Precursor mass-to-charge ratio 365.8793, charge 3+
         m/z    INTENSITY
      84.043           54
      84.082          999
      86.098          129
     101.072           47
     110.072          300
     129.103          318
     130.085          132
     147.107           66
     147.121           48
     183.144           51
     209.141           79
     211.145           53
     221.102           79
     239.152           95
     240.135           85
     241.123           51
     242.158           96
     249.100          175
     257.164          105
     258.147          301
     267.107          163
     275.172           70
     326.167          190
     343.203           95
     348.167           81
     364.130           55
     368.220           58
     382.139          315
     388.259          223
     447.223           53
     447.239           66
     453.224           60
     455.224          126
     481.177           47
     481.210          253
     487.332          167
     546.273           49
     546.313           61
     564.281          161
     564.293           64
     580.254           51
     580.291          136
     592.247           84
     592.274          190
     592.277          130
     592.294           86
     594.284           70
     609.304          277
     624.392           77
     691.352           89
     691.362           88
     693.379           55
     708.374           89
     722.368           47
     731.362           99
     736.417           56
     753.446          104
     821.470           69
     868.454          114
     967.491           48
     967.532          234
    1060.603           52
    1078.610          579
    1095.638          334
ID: KVDEHVIQK [99%]
Modified residues: none; Chemical formula: C48H82N14O15; Monoisotopic mass: 1094.6084 Da; Error: +7.0 ppm; Bond coverage: 8 of 8; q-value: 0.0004; Measured neutral mass: 1094.616 Da
Annotation: imm. E-18 (84.043), imm. K-17 (84.082), imm. L/I (86.098), imm. Q (101.072), imm. H (110.072), y1-18 (129.103), y1-17 (130.085), y1 (147.107), b2-17 (211.145), y2-18 (257.164), y2-17 (258.147), y2 (275.172), b3-17 (326.167), b3 (343.203), int(DEH-18) (364.130), y6-18^2 (368.220), int(DEH) (382.139), y3 (388.259), b4-17 (455.224), int(VDEH) (481.210), y4 (487.332), b5-17 (592.274), b5 (609.304), y5 (624.392), b6-17 (691.352), b6 (708.374), y6-17 (736.417), y6 (753.446), b7 (821.470), y7 (868.454), y8 (967.532), precursor (1095.638)

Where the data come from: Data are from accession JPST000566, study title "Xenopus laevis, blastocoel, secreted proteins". The sample was prepared from Xenopus laevis. Proteome analysis of blastocoel fluid from Xenopus laevis embryos to identify secreted proteins, using sensitive nanoLC-MS/MS with miniaturized spray columns. The peptides result from digestion with trypsin.